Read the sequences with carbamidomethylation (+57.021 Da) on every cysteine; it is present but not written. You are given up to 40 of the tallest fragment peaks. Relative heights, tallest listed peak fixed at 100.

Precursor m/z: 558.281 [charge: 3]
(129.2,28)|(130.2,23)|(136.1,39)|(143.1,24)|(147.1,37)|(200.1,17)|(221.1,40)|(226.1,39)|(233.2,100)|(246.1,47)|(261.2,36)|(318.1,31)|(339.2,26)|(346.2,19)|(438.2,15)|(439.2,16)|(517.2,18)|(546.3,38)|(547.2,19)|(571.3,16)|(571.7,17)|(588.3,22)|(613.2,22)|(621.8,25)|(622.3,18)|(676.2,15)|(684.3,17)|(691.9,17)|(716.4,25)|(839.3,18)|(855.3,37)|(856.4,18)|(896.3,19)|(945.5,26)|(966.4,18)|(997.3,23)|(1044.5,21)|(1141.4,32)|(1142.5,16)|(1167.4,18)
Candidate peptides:
  LFGLTGTQGNHGEDVK: confident
PTMs: none
Share of listed intensity explained: 46%
Cleavages seen: 10 of 15
Protein: Uncharacterized protein (Tery_1943, Q113X7)
Position in protein: 102-117
Species: Trichodesmium erythraeum
Measured neutral mass: 1671.821 Da
Order not fixed by the main ion series: L1-F2, G6-Q8, G12-D14
Fragment matches: y1 (147.1), a2 (233.2), y2 (246.1), b2 (261.2), b3 (318.1), b9++ (438.2), y5 (547.2), y11++ (571.7), y12-NH3++ or y12-H2O++ (613.2), y12++ (621.8), y6 (684.3), y8 (855.3), y8 isotope (856.4), y9-NH3 (966.4), y11 (1141.4), y11 isotope (1142.5)

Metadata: Species sampled: Trichodesmium erythraeum IMS101. The sample: strain: IMS101. Proteins were subjected to digestion with trypsin. Which instrument? Orbitrap Fusion. Fragment masses are of low resolution, good to about 0.5 m/z.